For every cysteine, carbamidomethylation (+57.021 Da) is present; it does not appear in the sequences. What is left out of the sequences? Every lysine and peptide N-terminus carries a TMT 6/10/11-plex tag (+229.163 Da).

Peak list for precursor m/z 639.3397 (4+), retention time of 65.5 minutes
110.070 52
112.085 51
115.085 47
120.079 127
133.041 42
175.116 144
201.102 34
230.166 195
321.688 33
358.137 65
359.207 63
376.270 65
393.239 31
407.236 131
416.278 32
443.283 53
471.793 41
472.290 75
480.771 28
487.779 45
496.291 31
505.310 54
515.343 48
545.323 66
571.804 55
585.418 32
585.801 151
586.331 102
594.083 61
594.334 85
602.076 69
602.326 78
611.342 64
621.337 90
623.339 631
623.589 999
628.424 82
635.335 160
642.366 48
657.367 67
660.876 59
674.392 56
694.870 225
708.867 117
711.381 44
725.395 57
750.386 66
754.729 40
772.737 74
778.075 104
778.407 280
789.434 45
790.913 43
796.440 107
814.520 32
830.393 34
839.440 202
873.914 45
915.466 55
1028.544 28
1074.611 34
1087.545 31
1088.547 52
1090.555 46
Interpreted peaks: {"175.116": "y1", "416.278": "y5(2+)", "496.291": "y6(2+)", "359.207": "b1", "472.290": "b2", "586.331": "b3", "657.367": "b4", "407.236": "b5(2+)", "585.801": "b8(2+)", "635.335": "b9(2+)", "708.867": "b10(2+)", "515.343": "y2-17", "628.424": "y3-17", "814.520": "y5-17", "487.779": "y6-17(2+)", "1074.611": "y7-64", "796.440": "b5-17", "623.339": "precursor-64(4+)", "358.137": "int(PME)", "112.085": "imm(R-17)", "120.079": "imm(F)", "133.041": "imm(C(cam))", "230.166": "whole tag", "623.589": "precursor-64(4+) M+1"}
Match: ELNARPMEVFM[Oxidation]CSVLKR - confident, 99%
Modified residues: oxidation on M11 | Formula: C105[13C]8H190N28[15N]2O30S3 | Calculated monoisotopic mass: 2553.3635 Da | Explained intensity: 57% | Backbone bonds with an ion: 11 of 16 | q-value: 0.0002 | Protein match: Small COPII coat GTPase SAR1A (Sar1a, P36536) | Species: Mus musculus | Measured neutral mass: 2553.330 Da | Order not shown by the fragments: P6-E8, S13-K16

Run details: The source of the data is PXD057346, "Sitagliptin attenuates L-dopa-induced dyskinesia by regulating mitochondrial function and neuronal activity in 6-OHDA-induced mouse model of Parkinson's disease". The sample under study is from Mus musculus. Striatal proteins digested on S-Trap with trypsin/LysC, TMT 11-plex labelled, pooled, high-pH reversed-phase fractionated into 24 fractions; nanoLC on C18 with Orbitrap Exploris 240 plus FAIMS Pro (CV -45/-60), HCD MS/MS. Recorded for this sample: run type: fraction series; material: striatum; mixed conditions: vehicle + L-dopa and sitagliptin + L-dopa; fraction: fraction 07. The peptides come from proteins digested with trypsin. Spectra were acquired by HCD fragmentation; the instrument was Orbitrap Exploris 240.